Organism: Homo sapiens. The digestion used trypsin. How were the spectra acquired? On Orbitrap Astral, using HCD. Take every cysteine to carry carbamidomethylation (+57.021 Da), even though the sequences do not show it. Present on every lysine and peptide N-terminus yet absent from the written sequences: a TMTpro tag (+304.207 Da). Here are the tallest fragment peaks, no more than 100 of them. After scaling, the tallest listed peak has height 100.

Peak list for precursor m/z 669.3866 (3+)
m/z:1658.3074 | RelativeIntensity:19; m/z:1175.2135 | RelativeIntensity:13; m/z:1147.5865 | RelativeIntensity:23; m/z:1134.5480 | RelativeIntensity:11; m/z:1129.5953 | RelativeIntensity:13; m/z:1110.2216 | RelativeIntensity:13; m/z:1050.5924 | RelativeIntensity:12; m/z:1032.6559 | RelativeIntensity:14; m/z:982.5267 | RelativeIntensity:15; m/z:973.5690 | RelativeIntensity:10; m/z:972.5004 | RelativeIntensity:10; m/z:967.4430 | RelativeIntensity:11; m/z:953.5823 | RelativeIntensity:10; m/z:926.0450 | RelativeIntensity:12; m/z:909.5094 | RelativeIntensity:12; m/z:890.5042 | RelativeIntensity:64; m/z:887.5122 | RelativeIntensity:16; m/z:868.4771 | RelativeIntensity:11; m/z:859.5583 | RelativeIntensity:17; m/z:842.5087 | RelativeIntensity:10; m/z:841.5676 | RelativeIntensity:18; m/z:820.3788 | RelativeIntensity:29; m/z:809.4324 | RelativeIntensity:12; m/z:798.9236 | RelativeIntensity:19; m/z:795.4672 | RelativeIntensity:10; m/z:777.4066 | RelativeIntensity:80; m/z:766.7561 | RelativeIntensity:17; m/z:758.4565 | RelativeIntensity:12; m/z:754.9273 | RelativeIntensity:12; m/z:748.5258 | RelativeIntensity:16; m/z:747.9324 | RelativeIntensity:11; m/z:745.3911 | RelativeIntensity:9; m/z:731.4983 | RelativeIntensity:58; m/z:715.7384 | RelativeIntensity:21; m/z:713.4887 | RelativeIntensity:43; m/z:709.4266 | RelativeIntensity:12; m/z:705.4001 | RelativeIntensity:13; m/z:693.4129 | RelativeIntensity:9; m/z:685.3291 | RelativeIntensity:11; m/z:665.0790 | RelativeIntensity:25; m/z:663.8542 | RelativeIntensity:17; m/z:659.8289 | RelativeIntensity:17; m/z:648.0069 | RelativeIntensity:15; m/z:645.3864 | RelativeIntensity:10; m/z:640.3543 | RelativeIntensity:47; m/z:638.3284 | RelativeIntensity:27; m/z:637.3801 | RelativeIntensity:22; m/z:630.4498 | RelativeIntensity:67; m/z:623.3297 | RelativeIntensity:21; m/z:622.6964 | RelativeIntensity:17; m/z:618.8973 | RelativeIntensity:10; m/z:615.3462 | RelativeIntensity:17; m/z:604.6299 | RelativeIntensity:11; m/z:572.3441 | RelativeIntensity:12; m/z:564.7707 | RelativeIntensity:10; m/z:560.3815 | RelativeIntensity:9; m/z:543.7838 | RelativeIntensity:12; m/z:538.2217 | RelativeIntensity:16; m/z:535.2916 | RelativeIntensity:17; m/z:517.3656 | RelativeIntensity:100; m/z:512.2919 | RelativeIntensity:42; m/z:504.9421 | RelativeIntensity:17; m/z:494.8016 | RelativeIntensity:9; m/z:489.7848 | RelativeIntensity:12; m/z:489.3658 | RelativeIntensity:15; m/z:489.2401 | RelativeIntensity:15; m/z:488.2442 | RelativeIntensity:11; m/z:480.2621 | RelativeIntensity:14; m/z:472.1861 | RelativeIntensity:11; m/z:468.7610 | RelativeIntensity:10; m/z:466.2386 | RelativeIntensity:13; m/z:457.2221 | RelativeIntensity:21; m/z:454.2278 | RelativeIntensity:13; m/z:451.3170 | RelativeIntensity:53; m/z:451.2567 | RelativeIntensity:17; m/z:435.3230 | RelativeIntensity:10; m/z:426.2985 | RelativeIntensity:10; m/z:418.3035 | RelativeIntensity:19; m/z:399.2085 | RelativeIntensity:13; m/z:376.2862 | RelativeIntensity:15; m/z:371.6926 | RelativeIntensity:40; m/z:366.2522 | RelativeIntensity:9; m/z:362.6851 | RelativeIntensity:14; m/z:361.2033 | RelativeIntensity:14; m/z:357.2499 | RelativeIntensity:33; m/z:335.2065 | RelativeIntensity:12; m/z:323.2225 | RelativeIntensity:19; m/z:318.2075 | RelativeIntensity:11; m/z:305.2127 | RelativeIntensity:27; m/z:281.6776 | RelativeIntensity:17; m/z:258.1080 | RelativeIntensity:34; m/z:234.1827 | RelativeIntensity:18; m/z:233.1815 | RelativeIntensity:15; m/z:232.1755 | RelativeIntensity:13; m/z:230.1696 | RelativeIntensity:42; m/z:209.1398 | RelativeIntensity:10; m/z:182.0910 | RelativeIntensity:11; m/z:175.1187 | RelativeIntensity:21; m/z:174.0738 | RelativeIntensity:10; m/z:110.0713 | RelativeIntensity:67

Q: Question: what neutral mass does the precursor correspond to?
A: The calculation (m/z − 1.00728) × 3 returns 2005.138 Da.

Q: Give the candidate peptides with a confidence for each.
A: LVLTQEQLHQLHSR, probability 99%

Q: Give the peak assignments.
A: 517.3656 = b(2); 777.4066 = y(6); 110.0713 = immonium H; 630.4498 = b(3); 890.5042 = y(7); 731.4983 = b(4); 640.3543 = y(5); 713.4887 = b(4)-H2O; 512.2919 = y(4); 305.2127 = tag ion; 638.3284 = y(10)++; 1147.5865 = y(9); 623.3297 = y(5)-NH3; 175.1187 = y(1); 418.3035 = b(1); 859.5583 = b(5); 489.3658 = a(2); 466.2386 = QLHS internal; 399.2085 = y(3); 1129.5953 = y(9)-H2O; 747.9324 = b(10)++; 795.4672 = b(11)-H2O++; 745.3911 = y(12)++

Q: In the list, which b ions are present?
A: b1, b2, b3, b4, b5 and b10.